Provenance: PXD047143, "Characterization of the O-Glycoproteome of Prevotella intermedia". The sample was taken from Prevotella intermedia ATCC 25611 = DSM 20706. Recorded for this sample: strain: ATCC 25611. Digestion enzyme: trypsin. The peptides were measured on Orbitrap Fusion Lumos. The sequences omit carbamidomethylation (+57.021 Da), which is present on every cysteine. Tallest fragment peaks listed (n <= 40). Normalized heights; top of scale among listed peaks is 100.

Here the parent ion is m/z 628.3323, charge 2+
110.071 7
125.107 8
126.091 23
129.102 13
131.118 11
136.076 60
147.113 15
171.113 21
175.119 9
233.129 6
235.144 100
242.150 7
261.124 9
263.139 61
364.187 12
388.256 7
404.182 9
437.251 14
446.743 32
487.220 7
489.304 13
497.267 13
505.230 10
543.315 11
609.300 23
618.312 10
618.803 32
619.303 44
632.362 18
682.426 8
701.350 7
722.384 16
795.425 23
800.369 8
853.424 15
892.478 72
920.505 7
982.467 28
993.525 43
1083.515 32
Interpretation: YVTPYE[Methyl]TLQK (very likely)
PTMs: methylation on E6; Molecular formula: C59H90N12O18; Matched intensity: 62%; Bonds covered: 7 of 9; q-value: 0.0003; Order not shown by the fragments: Y1-V2, L8-Q9
Fragment matches:
m/z 147.113: y1
m/z 388.256: y3
m/z 489.304: y4
m/z 632.362: y5
m/z 795.425: y6
m/z 892.478: y7
m/z 446.743: y7^2
m/z 993.525: y8
m/z 497.267: y8^2
m/z 263.139: b2
m/z 364.187: b3
m/z 129.102: y1-H2O
m/z 235.144: a2
m/z 233.129: int(PY-CO)
m/z 242.150: int(LQ)
m/z 261.124: int(PY)
m/z 404.182: int(PYE[Methyl])
m/z 505.230: int(TPYE[Methyl])
m/z 618.312: int(PYE[Methyl]TL)
m/z 136.076: imm(Y)